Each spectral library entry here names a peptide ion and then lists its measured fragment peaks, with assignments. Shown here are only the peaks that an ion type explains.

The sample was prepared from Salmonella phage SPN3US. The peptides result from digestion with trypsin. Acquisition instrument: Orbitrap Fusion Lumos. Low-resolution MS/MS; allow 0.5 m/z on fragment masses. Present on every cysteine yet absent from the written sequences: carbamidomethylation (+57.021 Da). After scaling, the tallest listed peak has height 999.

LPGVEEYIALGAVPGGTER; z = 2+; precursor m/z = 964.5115
136.06	82	immonium Y
175.15	185	y1
183.22	152	a2
211.21	122	b2
268.16	207	b3
339.21	286	a4
367.22	140	b4
422.12	87	y9++
468.25	76	a5
496.31	117	b5
505.28	59	y11-H2O++
597.26	79	a6
599.22	229	y6-NH3
616.28	999	y6
617.30	75	y6 13C
625.24	131	b6
715.38	221	y7
760.31	210	a7
786.40	175	y8
788.30	307	b7
843.36	907	y9
844.35	123	y9 13C
859.36	184	y17++
901.41	79	b8
956.43	560	y10
957.49	58	y10 13C
972.39	116	b9
1027.43	968	y11
1028.47	109	y11 13C
1140.53	391	y12
1303.57	199	y13
1432.56	85	y14
Probability correct: 99%

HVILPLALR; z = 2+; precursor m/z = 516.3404
175.33	242	y1
209.35	711	a2
237.29	505	b2
288.35	465	y2
332.32	191	b3-H2O
341.39	50	y3-H2O
350.39	158	b3
463.37	59	b4
507.44	46	prec-H2O++
552.40	67	y5-NH3
569.46	304	y5
673.40	94	b6
682.45	230	y6
795.53	999	y7
796.49	91	y7 13C
894.57	315	y8
Probability correct: 99%

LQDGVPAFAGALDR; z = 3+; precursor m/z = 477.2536
120.15	999	immonium F
175.16	357	y1
242.17	131	b2
272.18	163	y2-H2O
385.22	122	y3-H2O
403.28	198	y3
459.23	326	y9++
474.26	172	y4
485.29	124	a5
513.27	225	b5
531.30	919	y5
602.36	542	y6
681.30	248	b7
749.45	226	y7
Probability correct: 99%

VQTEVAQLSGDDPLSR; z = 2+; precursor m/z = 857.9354
175.21	398	y1
200.10	133	a2
211.16	159	b2-NH3
228.08	277	b2
311.14	119	b3-H2O
312.18	159	b3-NH3
329.12	150	b3
440.16	167	b4-H2O
458.21	133	b4
472.22	999	y4
540.25	172	b5-NH3
544.23	160	y10++
587.19	242	y5
759.22	139	y7
846.39	317	y8
959.38	285	y9
1087.42	137	y10
1158.60	293	y11
Probability correct: 99%